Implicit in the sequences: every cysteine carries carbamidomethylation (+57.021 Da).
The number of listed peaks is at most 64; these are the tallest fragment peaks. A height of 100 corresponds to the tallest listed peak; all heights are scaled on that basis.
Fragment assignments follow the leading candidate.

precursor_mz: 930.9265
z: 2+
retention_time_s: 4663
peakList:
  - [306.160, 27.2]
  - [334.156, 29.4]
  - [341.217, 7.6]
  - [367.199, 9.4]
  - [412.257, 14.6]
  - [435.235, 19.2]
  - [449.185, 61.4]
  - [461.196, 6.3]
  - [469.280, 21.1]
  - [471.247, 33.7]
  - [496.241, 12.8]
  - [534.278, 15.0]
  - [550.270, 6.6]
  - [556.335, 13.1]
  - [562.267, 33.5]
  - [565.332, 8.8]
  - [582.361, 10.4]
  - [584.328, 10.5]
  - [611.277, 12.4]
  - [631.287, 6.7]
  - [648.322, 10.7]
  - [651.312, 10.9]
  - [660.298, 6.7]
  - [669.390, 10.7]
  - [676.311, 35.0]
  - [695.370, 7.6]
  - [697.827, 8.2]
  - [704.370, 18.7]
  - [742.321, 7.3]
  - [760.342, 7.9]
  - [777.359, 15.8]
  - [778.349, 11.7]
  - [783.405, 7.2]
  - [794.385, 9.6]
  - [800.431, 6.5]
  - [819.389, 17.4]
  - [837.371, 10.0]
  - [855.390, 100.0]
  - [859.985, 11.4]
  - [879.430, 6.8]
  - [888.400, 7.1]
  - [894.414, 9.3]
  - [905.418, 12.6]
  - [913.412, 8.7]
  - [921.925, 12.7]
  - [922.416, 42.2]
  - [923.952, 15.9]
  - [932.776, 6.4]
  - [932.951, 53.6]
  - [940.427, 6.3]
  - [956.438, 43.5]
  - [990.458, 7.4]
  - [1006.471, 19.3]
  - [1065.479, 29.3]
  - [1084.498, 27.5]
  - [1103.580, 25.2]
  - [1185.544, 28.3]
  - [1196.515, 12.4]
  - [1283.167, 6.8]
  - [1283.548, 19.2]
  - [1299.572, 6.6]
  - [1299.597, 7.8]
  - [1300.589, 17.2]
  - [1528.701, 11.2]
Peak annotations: y7 = 855.390 | b3 = 449.185 | y8 = 956.438 | precursor-NH3++ = 922.416 | b5 = 676.311 | b4 = 562.267 | b2 = 334.156 | y10 = 1185.544 | y9 = 1084.498 | a2 = 306.160 | b8 = 1006.471 | b6 = 777.359 | y4 = 496.241 | precursor-H2O++ = 921.925 | b7 = 905.418 | y3 = 367.199 | y11 = 1299.597
ID: FWDLNTQTPFDEYGK
Est. probability: 0.99
PTMs: none; Precursor mass error: +1.0 ppm; Explained intensity: 46%; Backbone bonds with an ion: 9 of 14; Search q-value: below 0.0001; Observed mass: 1859.838 Da

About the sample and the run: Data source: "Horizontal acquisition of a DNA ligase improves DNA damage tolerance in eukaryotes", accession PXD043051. Organism of origin: Adineta vaga. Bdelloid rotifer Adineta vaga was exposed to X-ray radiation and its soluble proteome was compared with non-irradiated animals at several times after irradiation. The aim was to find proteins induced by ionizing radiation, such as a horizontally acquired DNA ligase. Digestion was done with trypsin. For these measurements the instrument was timsTOF Pro.